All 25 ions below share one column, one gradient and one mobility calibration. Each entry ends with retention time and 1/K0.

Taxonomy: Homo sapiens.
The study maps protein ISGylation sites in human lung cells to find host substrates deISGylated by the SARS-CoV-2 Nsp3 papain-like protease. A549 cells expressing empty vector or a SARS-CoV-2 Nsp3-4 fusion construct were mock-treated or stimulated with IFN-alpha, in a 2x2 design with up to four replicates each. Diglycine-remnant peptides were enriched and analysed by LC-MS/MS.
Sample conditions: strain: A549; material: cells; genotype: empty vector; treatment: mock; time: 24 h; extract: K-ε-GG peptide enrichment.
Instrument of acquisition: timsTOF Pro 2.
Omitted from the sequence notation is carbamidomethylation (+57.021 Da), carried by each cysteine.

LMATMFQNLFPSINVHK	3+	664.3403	48.4	0.858
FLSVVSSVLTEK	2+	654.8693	42.0	0.916
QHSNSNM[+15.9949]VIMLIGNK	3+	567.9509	31.9	0.808
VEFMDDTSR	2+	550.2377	27.2	0.817
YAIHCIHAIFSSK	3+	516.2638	30.8	0.793
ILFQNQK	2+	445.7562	27.8	0.742
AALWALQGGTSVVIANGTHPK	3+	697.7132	38.9	0.931
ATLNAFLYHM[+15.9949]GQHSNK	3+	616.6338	28.7	0.825
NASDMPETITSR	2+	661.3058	25.6	0.868
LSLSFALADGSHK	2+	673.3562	36.9	0.967
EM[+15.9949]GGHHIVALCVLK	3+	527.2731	29.2	0.827
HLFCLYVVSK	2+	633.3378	36.0	0.889
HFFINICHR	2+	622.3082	30.0	0.884
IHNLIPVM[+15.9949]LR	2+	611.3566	34.4	0.867
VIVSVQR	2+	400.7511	22.7	0.714
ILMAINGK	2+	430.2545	29.2	0.736
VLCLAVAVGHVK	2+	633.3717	33.9	0.954
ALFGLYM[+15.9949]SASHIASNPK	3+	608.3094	36.0	0.831
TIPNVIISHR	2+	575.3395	29.1	0.862
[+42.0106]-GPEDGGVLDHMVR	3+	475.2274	23.8	0.778
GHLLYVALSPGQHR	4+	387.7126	29.7	0.718
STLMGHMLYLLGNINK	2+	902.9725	48.2	1.099
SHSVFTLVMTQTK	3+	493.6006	35.7	0.766
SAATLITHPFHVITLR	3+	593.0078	37.7	0.835
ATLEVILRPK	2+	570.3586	31.9	0.881